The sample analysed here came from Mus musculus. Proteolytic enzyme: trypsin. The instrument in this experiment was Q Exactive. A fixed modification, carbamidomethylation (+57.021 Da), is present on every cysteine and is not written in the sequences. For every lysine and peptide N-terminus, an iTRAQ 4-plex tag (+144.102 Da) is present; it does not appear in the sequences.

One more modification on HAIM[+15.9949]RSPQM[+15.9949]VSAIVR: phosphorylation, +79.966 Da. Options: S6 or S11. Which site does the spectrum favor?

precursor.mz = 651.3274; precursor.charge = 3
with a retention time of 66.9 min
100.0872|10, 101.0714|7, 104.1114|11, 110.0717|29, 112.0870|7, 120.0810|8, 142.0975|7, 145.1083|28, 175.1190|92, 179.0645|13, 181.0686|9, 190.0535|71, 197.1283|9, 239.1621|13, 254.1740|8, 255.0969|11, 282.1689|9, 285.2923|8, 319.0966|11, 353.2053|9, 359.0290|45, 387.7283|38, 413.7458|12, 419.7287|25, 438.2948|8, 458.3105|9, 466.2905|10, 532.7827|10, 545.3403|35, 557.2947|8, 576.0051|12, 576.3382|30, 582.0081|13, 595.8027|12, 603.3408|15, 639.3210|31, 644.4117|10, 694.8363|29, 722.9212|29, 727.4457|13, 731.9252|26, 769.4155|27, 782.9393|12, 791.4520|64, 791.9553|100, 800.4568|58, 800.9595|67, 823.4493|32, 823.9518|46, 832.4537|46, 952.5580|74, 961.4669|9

S6 carries the modification: HAIM[+15.9949]RS[+79.9663]PQM[+15.9949]VSAIVR. Placement on S6 fits y5+ at 545.3403, y6+ at 644.4117 and y7+ at 791.4520; placement on S11 does not.

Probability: 99%
Fragment assignments: 101.0714 is Q immonium; 110.0717 is H immonium; 112.0870 is R-NH3 immonium; 145.1083 is tag ion; 175.1190 is y1+; 254.1740 is a1+; 282.1689 is b1+; 353.2053 is b2+; 419.7287 is b6-H3PO4++; 438.2948 is a3+; 458.3105 is y4+; 466.2905 is b3+; 545.3403 is y5+; 644.4117 is y6+; 727.4457 is y7-CH4SO+; 791.4520 is y7+; 952.5580 is y9-CH4SO+